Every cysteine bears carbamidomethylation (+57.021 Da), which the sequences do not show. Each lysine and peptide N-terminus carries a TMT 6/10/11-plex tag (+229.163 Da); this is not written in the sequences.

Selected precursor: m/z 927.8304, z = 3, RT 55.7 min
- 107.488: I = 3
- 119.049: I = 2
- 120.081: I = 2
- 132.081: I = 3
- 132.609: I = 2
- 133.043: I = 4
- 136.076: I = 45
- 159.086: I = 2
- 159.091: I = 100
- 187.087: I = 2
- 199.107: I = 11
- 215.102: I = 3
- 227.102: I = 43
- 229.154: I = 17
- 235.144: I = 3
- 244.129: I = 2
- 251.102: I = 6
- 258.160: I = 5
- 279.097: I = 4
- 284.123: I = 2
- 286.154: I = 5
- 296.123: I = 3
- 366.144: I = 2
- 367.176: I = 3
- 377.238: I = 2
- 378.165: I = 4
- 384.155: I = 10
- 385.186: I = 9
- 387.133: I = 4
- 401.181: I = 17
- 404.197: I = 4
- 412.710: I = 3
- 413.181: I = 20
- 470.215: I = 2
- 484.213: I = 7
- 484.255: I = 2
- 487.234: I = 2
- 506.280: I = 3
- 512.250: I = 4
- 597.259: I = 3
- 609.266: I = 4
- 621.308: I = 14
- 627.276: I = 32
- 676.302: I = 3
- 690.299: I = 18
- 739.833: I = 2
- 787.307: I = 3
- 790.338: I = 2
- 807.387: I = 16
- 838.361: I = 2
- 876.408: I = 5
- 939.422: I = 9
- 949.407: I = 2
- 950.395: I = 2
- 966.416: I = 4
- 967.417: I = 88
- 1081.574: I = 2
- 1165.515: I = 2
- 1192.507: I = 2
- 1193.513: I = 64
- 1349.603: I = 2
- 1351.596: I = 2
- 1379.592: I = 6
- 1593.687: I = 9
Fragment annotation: 229.154 is y2 | 1081.574 is b17-H2O++ | 120.081 is immonium F
Assignment: RFEDIVPNHLLETEVASFPEPL
Conf.: low, 60%
Could also be: something else, low, 40%
Precursor neutral mass: 2780.469 Da

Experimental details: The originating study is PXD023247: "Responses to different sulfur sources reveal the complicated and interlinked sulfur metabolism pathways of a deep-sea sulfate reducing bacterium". The sample is from Oceanidesulfovibrio marinus. The sample: run type: fraction series; strain: CS1; material: cells. The proteins underwent trypsin digestion. Fragmentation by HCD; spectra measured on Q Exactive Plus.